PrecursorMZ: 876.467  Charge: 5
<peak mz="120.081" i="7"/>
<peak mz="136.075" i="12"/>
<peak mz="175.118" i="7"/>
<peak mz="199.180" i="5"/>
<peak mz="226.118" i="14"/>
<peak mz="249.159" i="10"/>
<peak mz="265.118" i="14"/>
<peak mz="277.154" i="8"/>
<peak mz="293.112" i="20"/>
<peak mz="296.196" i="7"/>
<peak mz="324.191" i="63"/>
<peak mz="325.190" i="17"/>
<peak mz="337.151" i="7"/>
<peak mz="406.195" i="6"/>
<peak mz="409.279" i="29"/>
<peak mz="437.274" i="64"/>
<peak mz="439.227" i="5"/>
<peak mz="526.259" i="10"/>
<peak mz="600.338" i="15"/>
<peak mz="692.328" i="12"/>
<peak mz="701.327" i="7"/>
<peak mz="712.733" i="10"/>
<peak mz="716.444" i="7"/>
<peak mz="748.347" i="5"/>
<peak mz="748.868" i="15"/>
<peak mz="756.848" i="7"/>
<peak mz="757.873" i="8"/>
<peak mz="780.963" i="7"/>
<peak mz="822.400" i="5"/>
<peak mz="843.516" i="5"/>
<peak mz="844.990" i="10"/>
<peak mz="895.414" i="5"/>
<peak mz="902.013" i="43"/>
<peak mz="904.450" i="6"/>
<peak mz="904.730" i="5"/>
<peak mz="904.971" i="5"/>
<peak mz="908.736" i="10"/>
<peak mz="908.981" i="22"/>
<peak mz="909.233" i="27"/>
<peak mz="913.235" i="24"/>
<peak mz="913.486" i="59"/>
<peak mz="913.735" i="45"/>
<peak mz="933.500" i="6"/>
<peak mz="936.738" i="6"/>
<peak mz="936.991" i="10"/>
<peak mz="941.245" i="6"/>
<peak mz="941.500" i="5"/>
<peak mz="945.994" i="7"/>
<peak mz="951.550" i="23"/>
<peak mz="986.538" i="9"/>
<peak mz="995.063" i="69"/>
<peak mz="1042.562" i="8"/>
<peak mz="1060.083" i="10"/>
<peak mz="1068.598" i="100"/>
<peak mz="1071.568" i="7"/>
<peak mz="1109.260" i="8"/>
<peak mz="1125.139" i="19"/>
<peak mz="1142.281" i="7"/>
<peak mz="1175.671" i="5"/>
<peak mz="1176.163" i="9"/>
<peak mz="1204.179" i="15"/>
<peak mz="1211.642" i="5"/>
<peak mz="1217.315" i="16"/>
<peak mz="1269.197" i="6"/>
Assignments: 175.118 = y(1); 843.516 = y(7); 716.444 = y(12)++; 780.963 = y(13)++; 844.990 = y(14)++; 902.013 = y(15)++; 951.550 = y(16)++; 995.063 = y(17)++; 1068.598 = y(18)++; 712.733 = y(18)+++; 1125.139 = y(19)++; 1175.671 = y(20)++; 1204.179 = y(21)++; 1109.260 = y(29)+++; 1142.281 = y(30)+++; 1217.315 = y(32)+++; 324.191 = b(3); 437.274 = b(4); 600.338 = b(5); 1060.083 = y(18)-NH3++; 296.196 = a(3); 409.279 = a(4); 226.118 = internal PQ; 249.159 = internal LY-CO; 265.118 = internal YE-CO; 277.154 = internal LY; 293.112 = internal YE; 406.195 = internal LYE; 439.227 = internal PQVN; 526.259 = internal PQVNS; 120.081 = immonium F; 136.075 = immonium Y; 1176.163 = y(20)++ M+1
Possible peptides:
* [Gln->pyro-Glu]-QVLLYEPQVNSPKDFTEGTLFSVNQEFSLIKNAKVQKR	high
Modifications: cyclisation to pyroglutamate on the N-terminus | Share of listed intensity explained: 64% | Species: Homo sapiens | Neutral mass: 4377.299 Da

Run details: Source species: Homo sapiens. The digest was prepared with trypsin. The experiment used HCD for fragmentation.